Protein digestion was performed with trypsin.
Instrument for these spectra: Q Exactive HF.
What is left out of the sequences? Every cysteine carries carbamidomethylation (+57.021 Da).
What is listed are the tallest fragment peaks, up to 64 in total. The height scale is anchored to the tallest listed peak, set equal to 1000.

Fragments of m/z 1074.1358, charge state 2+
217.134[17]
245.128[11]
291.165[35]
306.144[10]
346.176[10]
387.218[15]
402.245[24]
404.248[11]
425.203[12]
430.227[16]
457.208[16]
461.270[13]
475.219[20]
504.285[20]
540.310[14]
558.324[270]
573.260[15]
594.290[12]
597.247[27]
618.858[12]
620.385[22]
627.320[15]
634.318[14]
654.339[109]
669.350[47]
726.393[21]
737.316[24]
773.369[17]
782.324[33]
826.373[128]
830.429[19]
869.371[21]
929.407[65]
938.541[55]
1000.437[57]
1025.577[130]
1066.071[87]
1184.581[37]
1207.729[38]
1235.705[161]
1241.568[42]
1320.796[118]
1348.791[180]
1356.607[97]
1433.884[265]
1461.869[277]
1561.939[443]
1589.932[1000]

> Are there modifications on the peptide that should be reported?
No, nothing to report.

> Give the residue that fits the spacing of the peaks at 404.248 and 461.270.
The gap is 57.022, which matches glycine (G), residue mass 57.021.

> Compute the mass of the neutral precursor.
M = (m/z − 1.00728) × 2 = 2146.257 Da.

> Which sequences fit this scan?
VMRPLEVISPLLLQPGLSGK - 99%

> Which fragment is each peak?
1589.932	b14
1561.939	a14
1461.869	b13
558.324	y6
1433.884	a13
1348.791	b12
1235.705	b11
1025.577	b9
1320.796	a12
938.541	b8
669.350	y7-NH3
291.165	y3
726.393	b6
387.218	b3
540.310	y6-H2O
461.270	y5
404.248	y4

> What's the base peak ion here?
m/z 1589.932 is identified as b14, representing the first 14 residues (VMRPLEVISPLLLQ), charge 1+.

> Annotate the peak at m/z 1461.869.
It is b13 at m/z 1461.869: the first 13 residues (VMRPLEVISPLLL), charge 1+.

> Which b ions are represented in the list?
b3, b6, b8, b9, b11, b12, b13 and b14.